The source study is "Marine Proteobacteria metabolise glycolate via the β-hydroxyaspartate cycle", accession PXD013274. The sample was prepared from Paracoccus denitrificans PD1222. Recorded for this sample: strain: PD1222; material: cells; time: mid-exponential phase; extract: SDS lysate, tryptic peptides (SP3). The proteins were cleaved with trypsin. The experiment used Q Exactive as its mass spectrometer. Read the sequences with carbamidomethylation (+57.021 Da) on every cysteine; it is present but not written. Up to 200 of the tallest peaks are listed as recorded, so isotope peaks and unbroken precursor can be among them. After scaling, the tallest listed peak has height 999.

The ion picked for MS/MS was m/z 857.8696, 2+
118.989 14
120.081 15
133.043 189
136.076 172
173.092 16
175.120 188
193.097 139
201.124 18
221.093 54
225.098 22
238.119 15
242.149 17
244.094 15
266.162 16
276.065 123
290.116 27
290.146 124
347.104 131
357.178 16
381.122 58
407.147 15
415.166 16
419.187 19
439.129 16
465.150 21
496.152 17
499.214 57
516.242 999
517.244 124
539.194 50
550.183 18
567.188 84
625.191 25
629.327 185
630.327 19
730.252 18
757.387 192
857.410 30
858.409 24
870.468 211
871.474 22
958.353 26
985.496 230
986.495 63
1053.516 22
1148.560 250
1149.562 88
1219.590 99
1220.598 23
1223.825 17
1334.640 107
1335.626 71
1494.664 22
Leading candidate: GYCDAYDLQIPEDR, probability 99%
PTMs: only the fixed ones
Calculated monoisotopic mass: 1713.7305 Da
Mass error: -3.4 ppm
Intensity explained: 91%
Backbone bonds with an ion: 12 of 13
From protein: Uncharacterized protein (Pden_0910, A1B0H7)
Measured neutral mass: 1713.725 Da
Matched peaks: 175.120 [y1], 290.146 [y2], 419.187 [y3], 516.242 [y4], 629.327 [y5], 757.387 [y6], 870.468 [y7], 985.496 [y8], 1148.560 [y9], 1219.590 [y10], 1334.640 [y11], 1494.664 [y12], 221.093 [b2], 381.122 [b3], 496.152 [b4], 567.188 [b5], 730.252 [b6], 958.353 [b8], 499.214 [y4-NH3], 193.097 [a2], 539.194 [a5], 242.149 [internal LQ], 276.065 [internal CD], 347.104 [internal CDA], 357.178 [internal DLQ], 439.129 [internal YCD], 133.043 [imm. C(cam)], 136.076 [imm. Y], 517.244 [y4 isotope], 630.327 [y5 isotope], 871.474 [y7 isotope], 986.495 [y8 isotope], 1149.562 [y9 isotope], 1220.598 [y10 isotope]